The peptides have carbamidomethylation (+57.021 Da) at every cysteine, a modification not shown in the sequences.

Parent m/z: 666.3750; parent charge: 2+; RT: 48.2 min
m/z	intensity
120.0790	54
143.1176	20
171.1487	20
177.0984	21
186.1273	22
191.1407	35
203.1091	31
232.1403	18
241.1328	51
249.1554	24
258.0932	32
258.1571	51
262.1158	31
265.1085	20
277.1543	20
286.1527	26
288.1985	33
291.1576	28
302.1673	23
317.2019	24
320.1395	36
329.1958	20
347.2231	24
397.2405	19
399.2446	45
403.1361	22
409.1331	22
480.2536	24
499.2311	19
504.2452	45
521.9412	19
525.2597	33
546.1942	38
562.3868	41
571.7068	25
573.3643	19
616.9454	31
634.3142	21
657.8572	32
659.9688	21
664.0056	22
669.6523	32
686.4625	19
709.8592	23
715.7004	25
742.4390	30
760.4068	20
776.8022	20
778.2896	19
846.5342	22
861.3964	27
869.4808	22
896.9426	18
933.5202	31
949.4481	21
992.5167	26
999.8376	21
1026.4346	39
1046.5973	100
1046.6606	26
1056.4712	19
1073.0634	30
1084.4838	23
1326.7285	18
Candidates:
1) WVLSCLATLLR (98%)
Modified residues: only the fixed ones
Precursor mass error: -5.8 ppm
Intensity explained: 20%
Backbone bonds with an ion: 5 of 10
Source protein: RRP12-like protein (RRP12, Q5JTH9)
Location: 212-222
Taxon: Homo sapiens
Precursor neutral mass: 1330.735 Da
Peak annotations: 288.1985 [y(2)], 573.3643 [y(5)], 686.4625 [y(6)], 933.5202 [y(8)], 1046.5973 [y(9)], 286.1527 [b(2)], 399.2446 [b(3)], 258.1571 [a(2)], 657.8572 [parent-NH3++]

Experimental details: The sample comes from Homo sapiens. Recorded for this sample: strain: HepaRG; material: differentiated HepaRG cells. The enzyme used for digestion was trypsin. Instrument used: 6550 iFunnel Q-TOF LC/MS.